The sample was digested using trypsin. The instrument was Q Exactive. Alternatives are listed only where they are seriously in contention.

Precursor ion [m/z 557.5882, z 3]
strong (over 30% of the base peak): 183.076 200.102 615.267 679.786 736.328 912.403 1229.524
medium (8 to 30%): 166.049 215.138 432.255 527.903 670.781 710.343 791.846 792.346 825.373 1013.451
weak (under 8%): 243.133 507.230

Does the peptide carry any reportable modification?
No modification to report.

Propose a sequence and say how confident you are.
AQIEDTTSDYDREK
Match confidence: 0.99

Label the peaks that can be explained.
b2-NH3 (183.076), b2 (200.102), int IE-CO (215.138), int IE (243.133), y3 (432.255), y8^2 (507.230), y10^2 (615.267), y11-H2O^2 (670.781), y11^2 (679.786), y5 (710.343), y12^2 (736.328), y13-NH3^2 (791.846), y13-NH3^2 13C (792.346), y6 (825.373), y7 (912.403), y8 (1013.451), y10 (1229.524)

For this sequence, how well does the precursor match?
Compared with the calculated m/z (557.5883), the error amounts to -0.2 ppm.

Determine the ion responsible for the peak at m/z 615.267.
The signal at m/z 615.267 corresponds to y10^2, namely the last 10 residues (DTTSDYDREK), charge 2+.

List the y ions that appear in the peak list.
y3, y5, y6, y7, y8, y10, y11 and y12.

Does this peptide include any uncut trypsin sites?
Yes: after R12 (1 in all).